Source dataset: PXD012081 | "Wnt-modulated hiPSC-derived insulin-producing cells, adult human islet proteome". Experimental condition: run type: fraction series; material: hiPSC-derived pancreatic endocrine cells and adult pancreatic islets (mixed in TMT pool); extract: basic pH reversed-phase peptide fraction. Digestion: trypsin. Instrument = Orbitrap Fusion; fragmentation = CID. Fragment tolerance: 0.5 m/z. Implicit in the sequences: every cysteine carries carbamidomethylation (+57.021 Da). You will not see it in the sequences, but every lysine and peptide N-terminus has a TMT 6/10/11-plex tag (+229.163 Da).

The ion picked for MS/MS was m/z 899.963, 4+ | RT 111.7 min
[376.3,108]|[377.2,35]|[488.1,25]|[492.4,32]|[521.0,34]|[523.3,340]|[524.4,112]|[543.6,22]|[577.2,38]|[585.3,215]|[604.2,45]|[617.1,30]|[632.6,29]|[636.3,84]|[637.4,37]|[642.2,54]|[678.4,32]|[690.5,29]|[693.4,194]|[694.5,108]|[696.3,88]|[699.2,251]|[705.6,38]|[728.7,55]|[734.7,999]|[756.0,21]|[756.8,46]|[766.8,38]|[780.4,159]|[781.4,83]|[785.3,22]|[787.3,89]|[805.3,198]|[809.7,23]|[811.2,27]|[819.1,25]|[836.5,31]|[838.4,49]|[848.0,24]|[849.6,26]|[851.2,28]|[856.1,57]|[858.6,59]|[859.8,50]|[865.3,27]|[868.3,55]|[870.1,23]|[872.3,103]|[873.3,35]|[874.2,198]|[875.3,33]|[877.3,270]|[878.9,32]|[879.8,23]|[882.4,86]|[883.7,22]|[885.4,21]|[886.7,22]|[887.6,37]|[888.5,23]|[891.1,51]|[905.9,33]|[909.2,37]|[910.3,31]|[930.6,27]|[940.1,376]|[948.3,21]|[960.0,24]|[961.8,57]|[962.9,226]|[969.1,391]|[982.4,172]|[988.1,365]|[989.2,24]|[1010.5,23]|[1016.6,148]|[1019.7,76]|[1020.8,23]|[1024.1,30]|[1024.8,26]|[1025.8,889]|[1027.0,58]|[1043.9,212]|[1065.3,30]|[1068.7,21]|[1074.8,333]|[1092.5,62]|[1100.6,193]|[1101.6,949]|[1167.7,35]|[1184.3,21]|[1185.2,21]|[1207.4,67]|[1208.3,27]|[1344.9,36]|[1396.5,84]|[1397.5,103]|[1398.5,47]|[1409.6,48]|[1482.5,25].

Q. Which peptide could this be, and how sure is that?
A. RAKPEGALQNNDGLYDPDCDESGLFK (confidence 99%)

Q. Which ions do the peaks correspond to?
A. b16+++ (734.7), b24+++ (1025.8), b22+++ (969.1), b21+++ (940.1), b23+++ (988.1), y2+ (523.3), b25+++ (1074.8), b12++ (877.3), y10++ (699.2), b15++ (1043.9), b18+++ (805.3), y4+ (693.4), y5+ (780.4), y2+ M+1 (524.4), y4+ M+1 (694.5), y1+ (376.3), y3+ (636.3), y10+ (1396.5), y5+ M+1 (781.4), y3+ M+1 (637.4), y1+ M+1 (377.2)

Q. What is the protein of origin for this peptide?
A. Epithelial cell adhesion molecule (EPCAM, P16422), residues 81 to 106.

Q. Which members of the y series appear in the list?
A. y1, y2, y3, y4, y5 and y10.

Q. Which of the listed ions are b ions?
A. b12, b15, b16, b18, b21, b22, b23, b24 and b25.

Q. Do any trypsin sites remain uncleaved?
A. 1 found, after R1.